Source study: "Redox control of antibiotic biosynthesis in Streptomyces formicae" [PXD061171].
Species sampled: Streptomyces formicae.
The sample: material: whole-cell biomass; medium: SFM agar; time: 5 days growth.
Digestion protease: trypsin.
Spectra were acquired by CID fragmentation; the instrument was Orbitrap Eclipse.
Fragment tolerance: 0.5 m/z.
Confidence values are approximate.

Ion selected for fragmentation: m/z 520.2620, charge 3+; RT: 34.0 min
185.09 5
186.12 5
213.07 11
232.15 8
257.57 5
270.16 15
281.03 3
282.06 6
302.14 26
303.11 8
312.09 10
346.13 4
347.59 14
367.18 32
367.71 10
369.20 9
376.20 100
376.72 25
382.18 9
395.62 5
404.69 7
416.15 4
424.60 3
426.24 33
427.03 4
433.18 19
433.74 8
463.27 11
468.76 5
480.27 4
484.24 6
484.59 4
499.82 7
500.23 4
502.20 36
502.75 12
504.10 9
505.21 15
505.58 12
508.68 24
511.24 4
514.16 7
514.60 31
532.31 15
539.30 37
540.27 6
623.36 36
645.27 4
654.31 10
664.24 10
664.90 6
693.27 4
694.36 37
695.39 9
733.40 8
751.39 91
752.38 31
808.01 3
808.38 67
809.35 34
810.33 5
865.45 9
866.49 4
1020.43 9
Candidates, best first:
  [+304.2071]-GTC[+57.0215]ANPDLGHGR | 0.99
Mods: a TMTpro tag on the N-terminus and carbamidomethylation on C3; Elemental formula: C57[13C]7H104N20[15N]2O21S; Precursor mass error: -0.1 ppm; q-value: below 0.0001; Protein: phosphoserine phosphatase (KY5_1404c, A0A291Q491); Species: Streptomyces formicae; Order taken from the database: G1-T2, G11-R12
Matched peaks: 232.15 y2+; 369.20 y3+; 185.09 y3++; 426.24 y4+; 539.30 y5+; 270.16 y5++; 654.31 y6+; 751.39 y7+; 376.20 y7++; 865.45 y8+; 433.18 y8++; 468.76 y9++; 463.27 b2+; 623.36 b3+; 694.36 b4+; 808.38 b5+; 1020.43 b7+; 664.24 b10++; 733.40 y7-H2O+; 514.60 prec-H2O+++; 540.27 y5+ isotope; 695.39 b4+ isotope; 752.38 y7+ isotope; 809.35 b5+ isotope; 866.49 y8+ isotope